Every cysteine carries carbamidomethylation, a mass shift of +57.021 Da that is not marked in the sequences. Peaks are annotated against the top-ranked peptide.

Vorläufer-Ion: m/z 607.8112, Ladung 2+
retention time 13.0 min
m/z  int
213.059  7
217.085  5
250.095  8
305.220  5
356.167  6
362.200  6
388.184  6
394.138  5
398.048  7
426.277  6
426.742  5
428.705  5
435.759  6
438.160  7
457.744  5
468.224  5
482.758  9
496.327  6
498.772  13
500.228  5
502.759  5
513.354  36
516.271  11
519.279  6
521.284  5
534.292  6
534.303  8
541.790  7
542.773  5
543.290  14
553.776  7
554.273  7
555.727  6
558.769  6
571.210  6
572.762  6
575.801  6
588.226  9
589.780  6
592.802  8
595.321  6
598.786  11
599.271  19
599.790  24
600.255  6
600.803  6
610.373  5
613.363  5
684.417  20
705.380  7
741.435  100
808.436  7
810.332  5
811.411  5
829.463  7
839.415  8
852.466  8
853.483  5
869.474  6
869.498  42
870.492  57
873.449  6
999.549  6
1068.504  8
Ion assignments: 741.435 (y7), 869.498 (y8), 513.354 (y4), 684.417 (y6), 543.290 (y10 2+), 588.226 (b6), 852.466 (y8-NH3), 1068.504 (b10), 571.210 (b6-NH3), 496.327 (y4-NH3), 534.292 (y10-H2O 2+), 426.742 (y8-NH3 2+), 610.373 (y5-NH3), 217.085 (b2)
Call: (+42.01)-SSEQGGNPLRK, high
Share of listed intensity explained: 40%; Bond coverage: 8 of 10; Measured neutral mass: 1213.608 Da; Residues whose order the peaks leave open: P8-R10

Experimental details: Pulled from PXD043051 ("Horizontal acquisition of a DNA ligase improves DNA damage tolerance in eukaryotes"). Origin (species): Adineta vaga. Experimental condition: material: whole animal soluble protein extract. The protein sample was treated with trypsin for digestion. Instrument: timsTOF Pro.